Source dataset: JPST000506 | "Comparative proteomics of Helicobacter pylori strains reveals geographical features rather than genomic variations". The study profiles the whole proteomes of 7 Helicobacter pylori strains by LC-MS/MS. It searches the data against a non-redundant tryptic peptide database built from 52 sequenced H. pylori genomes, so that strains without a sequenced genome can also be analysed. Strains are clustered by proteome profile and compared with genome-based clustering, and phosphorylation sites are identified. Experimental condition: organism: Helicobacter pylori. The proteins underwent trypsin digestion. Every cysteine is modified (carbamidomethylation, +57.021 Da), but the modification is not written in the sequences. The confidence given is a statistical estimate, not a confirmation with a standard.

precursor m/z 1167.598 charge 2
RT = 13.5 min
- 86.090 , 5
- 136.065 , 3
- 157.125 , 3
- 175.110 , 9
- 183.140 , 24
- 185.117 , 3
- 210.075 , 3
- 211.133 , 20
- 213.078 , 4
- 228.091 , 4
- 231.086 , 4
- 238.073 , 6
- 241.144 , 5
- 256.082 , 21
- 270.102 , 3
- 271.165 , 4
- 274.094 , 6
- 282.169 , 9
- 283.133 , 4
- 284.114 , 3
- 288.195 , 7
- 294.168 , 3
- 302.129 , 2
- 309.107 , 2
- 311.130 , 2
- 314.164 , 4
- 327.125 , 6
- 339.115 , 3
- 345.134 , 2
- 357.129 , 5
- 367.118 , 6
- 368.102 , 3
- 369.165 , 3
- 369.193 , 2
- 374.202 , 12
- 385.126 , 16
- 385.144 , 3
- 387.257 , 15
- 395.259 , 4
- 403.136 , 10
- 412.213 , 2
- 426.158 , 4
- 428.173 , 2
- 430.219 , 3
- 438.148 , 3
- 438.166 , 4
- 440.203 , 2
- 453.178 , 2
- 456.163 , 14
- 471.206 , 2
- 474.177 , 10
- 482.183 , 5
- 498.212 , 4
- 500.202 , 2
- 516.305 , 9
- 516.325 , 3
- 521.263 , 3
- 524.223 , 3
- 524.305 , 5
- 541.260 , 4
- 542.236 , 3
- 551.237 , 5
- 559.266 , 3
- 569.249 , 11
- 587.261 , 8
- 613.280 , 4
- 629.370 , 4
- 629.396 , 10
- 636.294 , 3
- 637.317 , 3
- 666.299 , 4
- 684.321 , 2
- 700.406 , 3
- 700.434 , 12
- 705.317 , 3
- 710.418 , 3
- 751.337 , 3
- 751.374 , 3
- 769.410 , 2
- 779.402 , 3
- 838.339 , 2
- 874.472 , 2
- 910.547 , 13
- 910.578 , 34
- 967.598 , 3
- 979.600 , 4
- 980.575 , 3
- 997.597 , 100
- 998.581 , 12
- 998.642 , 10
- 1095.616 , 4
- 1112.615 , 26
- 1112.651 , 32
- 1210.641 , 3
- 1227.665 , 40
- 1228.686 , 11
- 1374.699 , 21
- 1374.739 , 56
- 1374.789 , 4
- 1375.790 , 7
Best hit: ALN[Deamidated]GTEPIYFDDSPLALEVIR
Probability correct: 90%
Modified residues: deamidation on N3; Formula: C106H164N24O35; Monoisotopic mass: 2333.1791 Da; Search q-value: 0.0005; Measured neutral mass: 2333.181 Da
Peak annotations:
  997.597 y(9)
  1374.739 y(12)
  1227.665 y(11)
  910.578 y(8)
  1112.615 y(10)
  700.434 y(6)
  569.249 b(6)-H2O
  629.396 y(5)
  516.305 y(4)
  587.261 b(6)
  524.305 PLALE internal
  283.133 b(3)-NH3
  666.299 b(7)-H2O
  1095.616 y(10)-NH3
  979.600 y(9)-H2O
  779.402 b(8)-H2O
  980.575 y(9)-NH3
  1210.641 y(11)-NH3
  684.321 b(7)
  874.472 y(15)²⁺
  769.410 y(13)²⁺